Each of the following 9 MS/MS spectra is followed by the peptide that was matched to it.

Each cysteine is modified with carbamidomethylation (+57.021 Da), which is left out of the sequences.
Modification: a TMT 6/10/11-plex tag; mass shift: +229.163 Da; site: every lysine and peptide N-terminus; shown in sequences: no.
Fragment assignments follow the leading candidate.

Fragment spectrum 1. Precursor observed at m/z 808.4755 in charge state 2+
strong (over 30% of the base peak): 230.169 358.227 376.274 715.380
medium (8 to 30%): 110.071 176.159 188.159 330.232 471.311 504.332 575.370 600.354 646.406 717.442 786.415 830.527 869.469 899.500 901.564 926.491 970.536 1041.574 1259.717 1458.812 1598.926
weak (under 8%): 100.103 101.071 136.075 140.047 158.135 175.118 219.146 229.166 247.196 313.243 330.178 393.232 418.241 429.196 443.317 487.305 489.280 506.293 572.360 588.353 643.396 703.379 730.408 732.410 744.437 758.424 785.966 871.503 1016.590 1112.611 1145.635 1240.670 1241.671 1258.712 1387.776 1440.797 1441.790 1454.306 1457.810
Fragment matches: imm(Q) = 101.071 | whole tag = 230.169 | a1 = 330.232 | b1 = 358.227 | y1 = 376.274 | internal LEDA = 429.196 | a2 = 443.317 | b2 = 471.311 | y2-NH3 = 487.305 | y2 = 504.332 | a3 = 572.360 | y3 = 575.370 | b3 = 600.354 | y4 = 646.406 | b4 = 715.380 | y5 = 717.442 | a5 = 758.424 | b5 = 786.415 | y6 = 830.527 | a6 = 871.503 | b6 = 899.500 | y7 = 901.564 | b7 = 970.536 | y8 = 1016.590 | b8 = 1041.574 | b9 = 1112.611 | y9 = 1145.635 | b10 = 1240.670 | y10 = 1258.712
Interpretation: QLEDALAAAQK (99%)
PTMs: only the fixed ones; Formula: C65[13C]8H124N16[15N]2O22; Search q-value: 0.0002; Order not shown by the fragments: none

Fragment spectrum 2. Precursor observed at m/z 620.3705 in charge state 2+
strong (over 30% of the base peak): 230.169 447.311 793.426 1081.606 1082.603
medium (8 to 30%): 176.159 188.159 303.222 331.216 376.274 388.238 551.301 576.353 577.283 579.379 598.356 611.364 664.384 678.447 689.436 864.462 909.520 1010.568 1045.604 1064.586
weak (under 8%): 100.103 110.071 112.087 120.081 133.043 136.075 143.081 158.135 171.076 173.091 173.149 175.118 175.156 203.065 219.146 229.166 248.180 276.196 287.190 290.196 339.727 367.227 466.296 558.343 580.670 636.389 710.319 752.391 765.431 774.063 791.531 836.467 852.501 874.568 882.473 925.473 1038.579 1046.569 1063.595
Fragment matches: imm(Y) = 136.075 | whole tag = 230.169 | y1 = 376.274 | b2 = 388.238 | y2 = 447.311 | b3 = 551.301 | y3-H2O = 558.343 | y3 = 576.353 | precursor-H2O^2 = 611.364 | a4 = 636.389 | b4 = 664.384 | y4 = 689.436 | a5 = 765.431 | b5 = 793.426 | a6 = 836.467 | y5 = 852.501 | b6 = 864.462
Interpretation: SAYLEAK (95%)
PTMs: only the fixed ones; Formula: C51[13C]8H96N10[15N]2O16; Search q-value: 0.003; Order not shown by the fragments: S1-A2

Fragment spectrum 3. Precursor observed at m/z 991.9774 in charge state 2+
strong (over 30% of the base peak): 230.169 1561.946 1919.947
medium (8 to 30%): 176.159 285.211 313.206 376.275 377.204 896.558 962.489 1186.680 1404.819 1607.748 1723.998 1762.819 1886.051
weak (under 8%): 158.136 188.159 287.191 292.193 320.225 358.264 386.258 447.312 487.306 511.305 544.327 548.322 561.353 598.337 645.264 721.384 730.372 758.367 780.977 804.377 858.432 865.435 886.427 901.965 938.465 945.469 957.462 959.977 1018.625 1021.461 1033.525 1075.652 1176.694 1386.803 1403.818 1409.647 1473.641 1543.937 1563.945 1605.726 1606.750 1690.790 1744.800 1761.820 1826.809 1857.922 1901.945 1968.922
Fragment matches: whole tag = 230.169 | y1-H2O = 358.264 | y1 = 376.275 | b1 = 377.204 | y2 = 447.312 | b3-CH4SO = 511.305 | y3-NH3 = 544.327 | y3 = 561.353 | b4-CH4SO = 598.337 | y4 = 721.384 | b5-CH4SO = 758.367 | y6 = 865.435 | b6-CH4SO = 886.427 | y7-NH3 = 945.469 | b7-CH4SO = 957.462 | precursor-CH4SO^2 = 959.977 | y7 = 962.489 | b7 = 1021.461 | y8 = 1033.525 | y13 = 1606.750
Interpretation: M[+15.9949]PTSCQAPGSCNAK (90%)
PTMs: oxidation on M1; Formula: C74[13C]8H137N21[15N]2O27S3; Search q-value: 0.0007; Order not shown by the fragments: P2-Q6, G9-S10

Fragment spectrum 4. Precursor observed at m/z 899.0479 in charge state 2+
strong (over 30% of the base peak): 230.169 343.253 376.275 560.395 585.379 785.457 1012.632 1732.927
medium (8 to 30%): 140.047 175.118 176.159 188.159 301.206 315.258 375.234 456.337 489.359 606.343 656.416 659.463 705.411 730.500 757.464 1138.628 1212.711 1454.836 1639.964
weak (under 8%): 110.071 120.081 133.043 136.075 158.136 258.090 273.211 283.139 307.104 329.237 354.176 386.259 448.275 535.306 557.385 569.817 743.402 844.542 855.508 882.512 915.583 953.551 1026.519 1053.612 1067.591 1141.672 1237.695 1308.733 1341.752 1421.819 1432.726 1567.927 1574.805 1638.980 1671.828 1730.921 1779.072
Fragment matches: whole tag = 230.169 | internal PAN = 283.139 | a1 = 315.258 | b1 = 343.253 | internal PANA = 354.176 | y1 = 376.275 | b2 = 456.337 | y2 = 489.359 | a3 = 557.385 | y3 = 560.395 | b3 = 585.379 | b4 = 656.416 | y4 = 659.463 | y5 = 730.500 | a5 = 757.464 | b5 = 785.457 | y6 = 844.542 | b6 = 882.512 | y7 = 915.583 | b7 = 953.551 | y8 = 1012.632 | b8 = 1067.591 | b9 = 1138.628 | y9 = 1141.672 | y10 = 1212.711 | b10 = 1237.695 | b11 = 1308.733 | y11 = 1341.752 | b12 = 1421.819 | y12 = 1454.836
Interpretation: ILEAEPANAVALK (99%)
PTMs: only the fixed ones; Formula: C76[13C]8H143N17[15N]2O23; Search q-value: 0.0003; Order not shown by the fragments: none

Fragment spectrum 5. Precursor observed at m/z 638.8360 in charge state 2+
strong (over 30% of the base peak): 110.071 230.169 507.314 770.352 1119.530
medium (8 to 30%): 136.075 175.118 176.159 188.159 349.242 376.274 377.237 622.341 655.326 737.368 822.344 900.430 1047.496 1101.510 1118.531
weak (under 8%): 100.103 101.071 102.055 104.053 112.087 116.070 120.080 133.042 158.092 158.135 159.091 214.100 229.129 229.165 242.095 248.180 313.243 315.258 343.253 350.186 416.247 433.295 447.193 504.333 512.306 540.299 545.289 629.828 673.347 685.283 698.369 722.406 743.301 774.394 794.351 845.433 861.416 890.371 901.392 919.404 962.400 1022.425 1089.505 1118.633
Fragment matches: imm(Q) = 101.071 | imm(E) = 102.055 | imm(R-NH3) = 112.087 | y1-NH3 = 158.092 | imm(W) = 159.091 | y1 = 175.118 | y2-NH3 = 229.129 | whole tag = 230.169 | b1 = 416.247 | b2 = 545.289 | precursor-H2O^2 = 629.828 | b3 = 673.347 | b4 = 774.394 | b5 = 845.433 | y7 = 861.416
Interpretation: WEQTAWAR (90%)
PTMs: only the fixed ones; Formula: C56[13C]4H86N15[15N]O15; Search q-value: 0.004; Order not shown by the fragments: W6-A7

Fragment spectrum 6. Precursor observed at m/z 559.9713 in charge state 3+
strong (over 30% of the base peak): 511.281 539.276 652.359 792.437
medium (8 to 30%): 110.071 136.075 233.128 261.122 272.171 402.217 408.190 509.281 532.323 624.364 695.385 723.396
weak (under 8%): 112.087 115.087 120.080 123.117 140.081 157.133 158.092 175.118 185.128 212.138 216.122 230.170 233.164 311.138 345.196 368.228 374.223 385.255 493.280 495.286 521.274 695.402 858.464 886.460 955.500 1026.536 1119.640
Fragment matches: imm(H) = 110.071 | imm(R-NH3) = 112.087 | imm(F) = 120.080 | imm(Y) = 136.075 | internal LA-CO = 157.133 | y1-NH3 = 158.092 | y1 = 175.118 | internal LA = 185.128 | whole tag = 230.170 | internal YP-CO = 233.128 | internal YP = 261.122 | y2 = 272.171 | internal YF = 311.138 | b1 = 345.196 | y3-NH3 = 368.228 | a2 = 374.223 | y3 = 385.255 | b2 = 402.217 | internal PYF = 408.190 | a3 = 511.281 | internal PYFI = 521.274 | y4 = 532.323 | b3 = 539.276 | a4 = 624.364 | b4 = 652.359 | y5 = 695.385 | a5 = 695.402 | b5 = 723.396 | y6 = 792.437 | a6 = 858.464 | b6 = 886.460 | y7 = 955.500 | y8 = 1026.536
Interpretation: DGHLAYPYFIPR (99%)
PTMs: only the fixed ones; Formula: C78[13C]4H117N18[15N]O19; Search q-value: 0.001; Order not shown by the fragments: none

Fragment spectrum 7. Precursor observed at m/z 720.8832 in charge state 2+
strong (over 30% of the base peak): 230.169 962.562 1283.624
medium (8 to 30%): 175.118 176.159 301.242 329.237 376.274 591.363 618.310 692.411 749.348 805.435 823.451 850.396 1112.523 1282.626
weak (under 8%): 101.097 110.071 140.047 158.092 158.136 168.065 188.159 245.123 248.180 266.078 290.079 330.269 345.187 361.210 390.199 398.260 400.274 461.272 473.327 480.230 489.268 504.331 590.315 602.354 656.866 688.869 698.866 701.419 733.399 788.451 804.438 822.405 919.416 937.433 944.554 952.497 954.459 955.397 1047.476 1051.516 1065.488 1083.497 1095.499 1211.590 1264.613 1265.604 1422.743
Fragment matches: whole tag = 230.169 | a1 = 301.242 | b1 = 329.237 | y1 = 376.274 | a2 = 461.272 | b2 = 489.268 | y2 = 504.331 | a3 = 590.315 | y3 = 591.363 | b3 = 618.310 | y4 = 692.411 | b4 = 749.348 | y5-H2O = 805.435 | a5 = 822.405 | y5 = 823.451 | b5 = 850.396 | b6-H2O = 919.416 | b6 = 937.433 | y6 = 952.497 | b7-H2O = 1047.476 | b7 = 1065.488 | y7-NH3 = 1095.499 | y7 = 1112.523
Interpretation: VCEMTSQK (99%)
PTMs: only the fixed ones; Formula: C54[13C]8H107N13[15N]2O19S2; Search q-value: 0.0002; Order not shown by the fragments: none

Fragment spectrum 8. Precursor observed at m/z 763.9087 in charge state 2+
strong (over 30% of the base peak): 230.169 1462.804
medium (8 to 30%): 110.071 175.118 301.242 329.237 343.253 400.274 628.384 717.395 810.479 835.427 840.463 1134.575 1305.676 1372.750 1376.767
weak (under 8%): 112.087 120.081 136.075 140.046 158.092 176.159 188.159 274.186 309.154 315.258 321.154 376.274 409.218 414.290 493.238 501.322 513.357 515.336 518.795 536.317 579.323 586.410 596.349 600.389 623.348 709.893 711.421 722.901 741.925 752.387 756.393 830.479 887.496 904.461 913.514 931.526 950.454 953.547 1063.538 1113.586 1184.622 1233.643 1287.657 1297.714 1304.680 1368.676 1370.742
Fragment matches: imm(R-NH3) = 112.087 | imm(Y) = 136.075 | y1-NH3 = 158.092 | y1 = 175.118 | whole tag = 230.169 | a1 = 301.242 | y2-NH3 = 321.154 | b1 = 329.237 | b2 = 400.274 | y3 = 409.218 | y4-NH3 = 493.238 | b3 = 513.357 | a4 = 600.389 | y5 = 623.348 | b4 = 628.384 | b5-CH4SO = 711.421 | y6 = 752.387 | y7-CH4SO = 835.427 | b6-CH4SO = 840.463 | b6 = 904.461 | y8-CH4SO = 950.454 | b7-CH4SO = 953.547 | y9-CH4SO = 1063.538 | y10-CH4SO = 1134.575
Interpretation: VALDM[+15.9949]EITAYR (99%)
PTMs: oxidation on M5; Formula: C64[13C]4H112N15[15N]O21S; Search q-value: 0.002; Order not shown by the fragments: I7-T8, A9-Y10

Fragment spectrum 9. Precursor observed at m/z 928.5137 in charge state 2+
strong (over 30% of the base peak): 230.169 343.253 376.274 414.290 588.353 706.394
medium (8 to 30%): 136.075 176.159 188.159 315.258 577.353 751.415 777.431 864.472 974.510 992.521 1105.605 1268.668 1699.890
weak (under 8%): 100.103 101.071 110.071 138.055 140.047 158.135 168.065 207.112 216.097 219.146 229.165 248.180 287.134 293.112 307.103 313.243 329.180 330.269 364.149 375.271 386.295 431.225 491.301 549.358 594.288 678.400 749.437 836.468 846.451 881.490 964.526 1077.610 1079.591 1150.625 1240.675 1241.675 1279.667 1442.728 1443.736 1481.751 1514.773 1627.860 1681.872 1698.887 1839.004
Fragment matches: imm(Q) = 101.071 | imm(Y) = 136.075 | internal SQ = 216.097 | whole tag = 230.169 | internal ASQ = 287.134 | internal YE = 293.112 | a1 = 315.258 | internal SQL = 329.180 | b1 = 343.253 | internal AYE = 364.149 | y1 = 376.274 | a2 = 386.295 | b2 = 414.290 | y2 = 491.301 | a3 = 549.358 | b3 = 577.353 | y3 = 588.353 | a4 = 678.400 | b4 = 706.394 | a5 = 749.437 | y4 = 751.415 | b5 = 777.431 | b6-H2O = 846.451 | a7 = 964.526 | b7-H2O = 974.510 | b7 = 992.521 | a8 = 1077.610 | y7 = 1079.591 | b8 = 1105.605 | y8 = 1150.625 | a9 = 1240.675 | b9 = 1268.668 | y9 = 1279.667 | y10 = 1442.728
Interpretation: LAYEASQLYPDK (99%)
PTMs: only the fixed ones; Formula: C80[13C]8H136N16[15N]2O25; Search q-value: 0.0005; Order not shown by the fragments: S6-Q7

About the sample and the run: The specimen is from Nematostella vectensis. Proteolysis: trypsin. For these measurements the instrument was Q Exactive.